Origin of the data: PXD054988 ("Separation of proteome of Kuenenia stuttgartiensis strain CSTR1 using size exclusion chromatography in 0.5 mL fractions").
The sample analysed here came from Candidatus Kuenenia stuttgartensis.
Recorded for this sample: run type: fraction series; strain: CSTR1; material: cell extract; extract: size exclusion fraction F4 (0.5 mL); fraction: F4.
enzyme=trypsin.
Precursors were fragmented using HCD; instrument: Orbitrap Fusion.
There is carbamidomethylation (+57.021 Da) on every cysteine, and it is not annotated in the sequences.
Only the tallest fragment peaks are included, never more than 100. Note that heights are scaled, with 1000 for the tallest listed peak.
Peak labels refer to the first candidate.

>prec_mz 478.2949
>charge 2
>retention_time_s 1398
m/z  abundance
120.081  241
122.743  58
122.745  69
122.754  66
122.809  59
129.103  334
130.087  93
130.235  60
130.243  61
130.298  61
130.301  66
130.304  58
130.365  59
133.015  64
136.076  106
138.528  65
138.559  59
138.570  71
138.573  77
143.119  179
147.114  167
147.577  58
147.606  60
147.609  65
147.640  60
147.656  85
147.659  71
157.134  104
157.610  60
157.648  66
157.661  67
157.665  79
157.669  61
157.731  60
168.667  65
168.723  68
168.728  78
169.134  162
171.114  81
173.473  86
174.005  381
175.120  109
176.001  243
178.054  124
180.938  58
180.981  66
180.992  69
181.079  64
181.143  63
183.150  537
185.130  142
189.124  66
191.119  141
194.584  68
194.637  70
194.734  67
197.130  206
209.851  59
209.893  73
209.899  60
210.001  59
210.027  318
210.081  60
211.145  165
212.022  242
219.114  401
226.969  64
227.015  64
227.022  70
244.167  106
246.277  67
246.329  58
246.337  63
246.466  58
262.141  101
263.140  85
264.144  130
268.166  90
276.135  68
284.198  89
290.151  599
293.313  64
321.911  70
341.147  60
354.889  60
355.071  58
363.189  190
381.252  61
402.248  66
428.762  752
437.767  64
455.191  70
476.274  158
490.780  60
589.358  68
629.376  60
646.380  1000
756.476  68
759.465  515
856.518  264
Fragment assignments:
* 646.38 = y6
* 428.76 = y8++
* 759.47 = y7
* 129.10 = y1-H2O
* 856.52 = y8
* 197.13 = b2
* 363.19 = y3
* 147.11 = y1
* 169.13 = a2
* 476.27 = y4
* 262.14 = y2
* 130.09 = y1-NH3
* 268.17 = int(PIG)
* 284.20 = int(IGI)
* 589.36 = y5
* 381.25 = int(PIGI)
Rank 1: VPIGILTDK
Confidence: 0.99
Modifications: none
Calculated mass: 954.5750 Da
Bond coverage: 8 of 8
Residues the ladder does not order: none